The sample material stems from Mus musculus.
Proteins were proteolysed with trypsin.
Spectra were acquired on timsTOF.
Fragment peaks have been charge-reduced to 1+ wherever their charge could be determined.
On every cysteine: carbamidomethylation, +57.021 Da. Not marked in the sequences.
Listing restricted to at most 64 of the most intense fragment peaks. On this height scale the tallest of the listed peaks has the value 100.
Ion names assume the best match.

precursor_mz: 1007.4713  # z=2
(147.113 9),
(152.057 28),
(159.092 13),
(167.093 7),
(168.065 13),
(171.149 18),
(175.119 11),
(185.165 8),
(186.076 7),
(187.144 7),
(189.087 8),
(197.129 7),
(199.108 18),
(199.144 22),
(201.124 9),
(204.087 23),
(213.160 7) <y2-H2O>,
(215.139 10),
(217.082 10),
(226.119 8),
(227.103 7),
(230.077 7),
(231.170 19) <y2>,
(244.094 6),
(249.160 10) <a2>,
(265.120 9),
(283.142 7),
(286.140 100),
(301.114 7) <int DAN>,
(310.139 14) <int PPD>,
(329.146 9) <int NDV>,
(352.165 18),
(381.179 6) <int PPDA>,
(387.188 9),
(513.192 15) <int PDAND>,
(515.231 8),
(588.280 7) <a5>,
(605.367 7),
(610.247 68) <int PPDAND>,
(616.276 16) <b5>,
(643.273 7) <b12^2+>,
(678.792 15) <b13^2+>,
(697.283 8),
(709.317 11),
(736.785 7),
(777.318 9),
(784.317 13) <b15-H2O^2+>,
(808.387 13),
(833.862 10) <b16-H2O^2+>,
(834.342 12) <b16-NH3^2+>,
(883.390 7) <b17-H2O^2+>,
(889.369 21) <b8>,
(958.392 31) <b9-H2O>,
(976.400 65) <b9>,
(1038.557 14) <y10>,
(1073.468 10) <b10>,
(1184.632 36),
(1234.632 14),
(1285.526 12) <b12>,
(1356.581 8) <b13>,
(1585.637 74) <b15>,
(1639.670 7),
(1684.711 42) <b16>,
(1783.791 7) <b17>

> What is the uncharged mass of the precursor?
The m/z less the proton mass (1.00728), all multiplied by 2, is 2012.928 Da.

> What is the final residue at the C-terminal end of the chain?
Leucine or isoleucine, i.e. L/I.

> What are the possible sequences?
{"IYSHDGTDSPPDANDVVVI": "firm, 99%"}

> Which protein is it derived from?
UDP-glucose:glycoprotein glucosyltransferase 1 (Uggt1, Q6P5E4), residues 1178 to 1196.

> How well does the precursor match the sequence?
By calculation the m/z is 1007.4736, which means an error of -2.3 ppm.

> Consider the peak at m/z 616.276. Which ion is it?
m/z 616.276 is labelled b5, which refers to the first 5 residues (IYSHD), charge 1+.